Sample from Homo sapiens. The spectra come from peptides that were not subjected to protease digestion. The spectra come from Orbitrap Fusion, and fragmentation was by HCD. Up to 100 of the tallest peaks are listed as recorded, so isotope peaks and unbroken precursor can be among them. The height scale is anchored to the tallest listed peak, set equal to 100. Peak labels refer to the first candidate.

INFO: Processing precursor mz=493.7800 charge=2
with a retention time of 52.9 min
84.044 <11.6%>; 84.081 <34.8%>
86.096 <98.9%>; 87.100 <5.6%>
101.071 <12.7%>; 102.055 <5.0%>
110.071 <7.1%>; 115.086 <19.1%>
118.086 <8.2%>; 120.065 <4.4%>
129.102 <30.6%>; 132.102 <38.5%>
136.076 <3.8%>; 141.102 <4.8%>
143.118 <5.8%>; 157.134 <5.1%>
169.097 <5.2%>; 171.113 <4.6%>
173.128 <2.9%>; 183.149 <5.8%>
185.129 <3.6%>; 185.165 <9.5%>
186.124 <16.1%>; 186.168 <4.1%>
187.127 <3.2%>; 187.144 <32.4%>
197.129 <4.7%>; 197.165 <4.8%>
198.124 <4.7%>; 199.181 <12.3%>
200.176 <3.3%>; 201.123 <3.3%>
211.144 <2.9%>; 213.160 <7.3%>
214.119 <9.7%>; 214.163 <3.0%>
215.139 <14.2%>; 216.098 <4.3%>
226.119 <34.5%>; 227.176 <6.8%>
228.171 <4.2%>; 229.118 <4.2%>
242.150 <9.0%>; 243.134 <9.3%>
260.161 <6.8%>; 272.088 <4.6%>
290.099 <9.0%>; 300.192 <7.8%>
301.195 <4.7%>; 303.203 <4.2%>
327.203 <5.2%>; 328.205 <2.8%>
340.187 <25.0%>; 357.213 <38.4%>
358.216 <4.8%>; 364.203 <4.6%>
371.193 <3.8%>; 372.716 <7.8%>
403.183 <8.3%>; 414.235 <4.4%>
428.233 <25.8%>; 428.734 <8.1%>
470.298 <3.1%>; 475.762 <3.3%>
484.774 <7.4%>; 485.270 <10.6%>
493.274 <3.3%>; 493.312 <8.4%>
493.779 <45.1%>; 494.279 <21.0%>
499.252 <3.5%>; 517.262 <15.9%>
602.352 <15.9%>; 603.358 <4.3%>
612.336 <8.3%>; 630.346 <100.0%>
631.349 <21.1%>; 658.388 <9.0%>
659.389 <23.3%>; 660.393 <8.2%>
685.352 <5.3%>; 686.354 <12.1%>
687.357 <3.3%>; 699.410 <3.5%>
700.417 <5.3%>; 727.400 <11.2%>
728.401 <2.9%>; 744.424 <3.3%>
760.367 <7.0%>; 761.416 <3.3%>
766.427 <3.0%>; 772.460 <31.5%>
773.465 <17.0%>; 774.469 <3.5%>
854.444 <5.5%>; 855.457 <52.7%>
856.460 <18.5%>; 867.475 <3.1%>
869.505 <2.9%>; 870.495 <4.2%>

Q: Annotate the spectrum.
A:
ion	m/z
b6	630.346
imm. L/I	86.096
b8	855.457
precursor²⁺	493.779
y1	132.102
y3	357.213
imm. K-NH3	84.081
internal PQ	226.119
b8²⁺	428.233
y3-NH3	340.187
b6 13C	631.349
precursor²⁺ 13C	494.279
b8 13C	856.460
a6	602.352
b5	517.262
imm. Q	101.071
imm. Q-NH3	84.044
b7	727.400
precursor-NH3²⁺	485.270
y2-NH3	243.134
internal SSD	290.099
y2-H2O	242.150
internal SSDL	403.183
b6-H2O	612.336
b8²⁺ 13C	428.734
precursor-H2O²⁺	484.774
y2	260.161
imm. L/I 13C	87.100
y3 13C	358.216
internal PQ-CO	198.124
internal SSD-H2O	272.088
b7²⁺	364.203
a6 13C	603.358
b2	228.171
internal DL	229.118
b5-H2O	499.252
internal DL-CO	201.123
a2	200.176
y4	470.298
b7 13C	728.401
b2-NH3	211.144

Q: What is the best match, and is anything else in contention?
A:
1) KVSSDLPQI (99%)

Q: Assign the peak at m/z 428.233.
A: Peak m/z 428.233 -> b8²⁺: the first 8 residues (KVSSDLPQ), charge 2+.

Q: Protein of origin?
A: Protein NYNRIN (NYNRIN, Q9P2P1), residues 471 to 479.

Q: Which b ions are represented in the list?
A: b2, b5, b6, b7 and b8.

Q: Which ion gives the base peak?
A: The m/z 630.346 peak is b6, meaning the first 6 residues (KVSSDL), charge 1+.